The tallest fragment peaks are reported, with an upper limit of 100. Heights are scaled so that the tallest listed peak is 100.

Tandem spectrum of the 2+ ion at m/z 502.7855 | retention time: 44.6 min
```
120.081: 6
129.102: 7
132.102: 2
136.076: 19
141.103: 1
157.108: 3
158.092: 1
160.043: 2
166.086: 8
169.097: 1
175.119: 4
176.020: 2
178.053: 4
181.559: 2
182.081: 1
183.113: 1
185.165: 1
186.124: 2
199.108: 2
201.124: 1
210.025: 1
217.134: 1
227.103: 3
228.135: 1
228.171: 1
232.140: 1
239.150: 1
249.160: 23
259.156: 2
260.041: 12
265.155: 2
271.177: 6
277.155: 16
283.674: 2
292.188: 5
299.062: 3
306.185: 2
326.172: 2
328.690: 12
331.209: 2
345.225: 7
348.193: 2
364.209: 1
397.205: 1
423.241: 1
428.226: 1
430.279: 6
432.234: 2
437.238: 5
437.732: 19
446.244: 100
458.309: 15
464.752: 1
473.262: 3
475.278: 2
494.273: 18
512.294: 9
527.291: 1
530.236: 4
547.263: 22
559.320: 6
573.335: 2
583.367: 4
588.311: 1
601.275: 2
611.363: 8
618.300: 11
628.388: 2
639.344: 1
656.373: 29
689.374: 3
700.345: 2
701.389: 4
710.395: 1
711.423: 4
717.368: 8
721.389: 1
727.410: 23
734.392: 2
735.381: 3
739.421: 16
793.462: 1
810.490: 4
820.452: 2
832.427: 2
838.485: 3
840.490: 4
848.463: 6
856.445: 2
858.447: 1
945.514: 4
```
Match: RFQDAVRL
Confidence: confident, 99%
Modified residues: none | Chemical formula: C44H73N15O12 | Precursor mass error: +0.1 ppm | Explained intensity: 22% | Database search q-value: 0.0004 | Protein match: ATP-dependent 6-phosphofructokinase, platelet type (PFKP, Q01813) | Position in protein: 375-382 | Observed mass: 1003.556 Da | Order not fixed by the main ion series: none
Peaks accounted for:
547.26: b4
494.27: precursor-NH3(2+)
458.31: y4
618.30: b5
717.37: b6
120.08: imm(F)
271.18: y2-NH3
848.46: y7
437.24: b7(2+)
530.24: b4-NH3
701.39: y6
689.37: a6
601.28: b5-NH3
132.10: y1
856.45: b7-NH3
573.34: y5
700.35: b6-NH3
432.23: b3

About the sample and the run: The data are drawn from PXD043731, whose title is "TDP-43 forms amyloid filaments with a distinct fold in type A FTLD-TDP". Organism: Homo sapiens. Sarkosyl-insoluble, pronase-treated TDP-43 filaments dissolved in HFIP, reduced, alkylated, chymotrypsin-digested, STAGE-tip fractionated; nanoLC C18 (HSS T3) on Orbitrap Eclipse, DDA HCD MS2. The protease here was chymotrypsin. Tandem mass spectra were obtained on Orbitrap Eclipse by means of HCD fragmentation.